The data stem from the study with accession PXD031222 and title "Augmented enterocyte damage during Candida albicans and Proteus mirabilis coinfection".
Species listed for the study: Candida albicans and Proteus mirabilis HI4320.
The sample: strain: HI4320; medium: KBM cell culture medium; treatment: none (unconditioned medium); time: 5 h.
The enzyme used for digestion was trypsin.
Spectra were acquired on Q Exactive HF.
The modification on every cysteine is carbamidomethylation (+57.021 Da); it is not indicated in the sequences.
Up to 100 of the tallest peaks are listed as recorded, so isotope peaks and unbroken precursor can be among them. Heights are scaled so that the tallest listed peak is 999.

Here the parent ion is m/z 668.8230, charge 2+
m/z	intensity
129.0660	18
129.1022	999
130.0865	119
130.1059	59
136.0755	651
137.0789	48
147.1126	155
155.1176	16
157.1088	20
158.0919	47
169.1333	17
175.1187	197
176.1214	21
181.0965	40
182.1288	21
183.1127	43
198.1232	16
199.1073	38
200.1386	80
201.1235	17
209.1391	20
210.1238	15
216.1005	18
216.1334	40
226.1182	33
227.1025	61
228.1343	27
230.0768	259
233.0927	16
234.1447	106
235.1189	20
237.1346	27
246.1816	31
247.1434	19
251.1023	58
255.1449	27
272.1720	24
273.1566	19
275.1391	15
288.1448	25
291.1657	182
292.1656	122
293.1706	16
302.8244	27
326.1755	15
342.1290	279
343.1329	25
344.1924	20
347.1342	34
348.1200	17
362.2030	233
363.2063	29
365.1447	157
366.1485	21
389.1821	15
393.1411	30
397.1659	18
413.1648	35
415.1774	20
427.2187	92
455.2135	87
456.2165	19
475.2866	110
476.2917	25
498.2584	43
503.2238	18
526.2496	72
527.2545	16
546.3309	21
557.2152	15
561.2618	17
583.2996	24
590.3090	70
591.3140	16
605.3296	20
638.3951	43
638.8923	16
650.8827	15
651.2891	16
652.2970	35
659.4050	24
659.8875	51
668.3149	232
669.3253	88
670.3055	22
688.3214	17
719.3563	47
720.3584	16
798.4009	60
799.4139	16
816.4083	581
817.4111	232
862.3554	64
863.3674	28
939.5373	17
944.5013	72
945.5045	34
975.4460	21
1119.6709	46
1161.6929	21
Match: GGDYKPEDIAGSK (confidence 0.99)
Modifications: none | Monoisotopic mass: 1335.6307 Da | Species: Proteus mirabilis | Measured neutral mass: 1335.631 Da | Order taken from the database: G1-D3
Fragment annotation:
129.1022 y1-18
136.0755 Imm-Y
816.4083 y8
342.1290 PED internal
230.0768 b3
362.2030 y4
817.4111 y8 M+1
291.1657 y3
365.1447 a4
147.1126 y1
292.1656 YK internal
130.0865 y1-17
475.2866 y5
234.1447 y2
455.2135 PEDI internal
944.5013 y9
526.2496 PEDIA internal
590.3090 y6
862.3554 b8
227.1025 PE internal
798.4009 y8-18
130.1059 y1-18 M+1
137.0789 Imm-Y M+1
719.3563 y7
216.1334 y2-18
199.1073 PE-28 internal
945.5045 y9 M+1
393.1411 b4
363.2063 y4 M+1
343.1329 PED internal M+1
476.2917 y5 M+1
366.1485 a4 M+1
975.4460 b9
344.1924 y4-18
273.1566 y3-18
456.2165 PEDI internal M+1
503.2238 b5-18
129.0660 AG internal
293.1706 YK internal M+1
720.3584 y7 M+1
591.3140 y6 M+1
527.2545 PEDIA internal M+1